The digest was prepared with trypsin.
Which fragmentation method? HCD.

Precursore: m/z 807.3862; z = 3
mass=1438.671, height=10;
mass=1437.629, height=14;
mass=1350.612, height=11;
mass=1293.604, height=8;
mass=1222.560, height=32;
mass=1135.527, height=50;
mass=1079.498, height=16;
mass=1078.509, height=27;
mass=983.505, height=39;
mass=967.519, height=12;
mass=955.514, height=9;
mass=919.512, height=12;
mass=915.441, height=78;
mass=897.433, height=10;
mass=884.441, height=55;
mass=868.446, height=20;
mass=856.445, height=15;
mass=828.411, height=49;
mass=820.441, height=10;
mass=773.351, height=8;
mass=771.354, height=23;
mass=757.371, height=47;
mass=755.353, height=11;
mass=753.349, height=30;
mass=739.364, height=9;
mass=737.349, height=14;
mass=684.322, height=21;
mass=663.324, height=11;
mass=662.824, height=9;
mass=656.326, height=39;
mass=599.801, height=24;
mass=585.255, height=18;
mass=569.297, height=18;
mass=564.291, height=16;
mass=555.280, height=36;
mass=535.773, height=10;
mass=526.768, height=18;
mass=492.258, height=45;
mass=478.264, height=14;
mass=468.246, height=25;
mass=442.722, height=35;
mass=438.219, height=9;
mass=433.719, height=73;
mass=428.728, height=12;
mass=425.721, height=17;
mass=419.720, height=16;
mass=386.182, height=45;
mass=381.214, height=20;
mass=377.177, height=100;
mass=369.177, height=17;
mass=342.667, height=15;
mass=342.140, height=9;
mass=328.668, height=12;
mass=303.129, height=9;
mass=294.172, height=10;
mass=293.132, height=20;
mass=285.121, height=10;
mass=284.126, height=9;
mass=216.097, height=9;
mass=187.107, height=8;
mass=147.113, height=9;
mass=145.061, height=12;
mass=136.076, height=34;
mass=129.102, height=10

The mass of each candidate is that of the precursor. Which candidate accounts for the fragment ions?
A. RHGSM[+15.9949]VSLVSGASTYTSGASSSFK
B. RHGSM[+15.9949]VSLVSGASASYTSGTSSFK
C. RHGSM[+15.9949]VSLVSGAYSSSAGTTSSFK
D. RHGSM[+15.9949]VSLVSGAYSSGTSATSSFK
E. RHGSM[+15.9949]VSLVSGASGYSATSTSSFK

Option E: RHGSM[+15.9949]VSLVSGASGYSATSTSSFK.

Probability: 0.99
Ion assignments:
147.113,y1
381.214,y3
468.246,y4
569.297,y5
656.326,y6
328.668,y6²⁺
757.371,y7
828.411,y8
915.441,y9
1078.509,y10
1135.527,y11
1222.560,y12
1293.604,y13
1350.612,y14
1437.629,y15
755.353,y23³⁺
294.172,b2
438.219,b4
585.255,b5
293.132,b5²⁺
684.322,b6
342.667,b6²⁺
771.354,b7
386.182,b7²⁺
884.441,b8
442.722,b8²⁺
983.505,b9
492.258,b9²⁺
535.773,b10²⁺
564.291,b11²⁺
599.801,b12²⁺
753.349,b15²⁺
129.102,y1-H2O
739.364,y7-H2O
897.433,y9-H2O
284.126,b5-H2O²⁺
377.177,b7-H2O²⁺
820.441,b8-CH4SO
433.719,b8-H2O²⁺
919.512,b9-CH4SO
526.768,b10-H2O²⁺
555.280,b11-H2O²⁺
662.824,b14-H2O²⁺
663.324,b14-NH3²⁺
856.445,a8
955.514,a9
145.061,int GS
187.107,int VS
216.097,int SGA
303.129,int SGAS
136.076,Imm-Y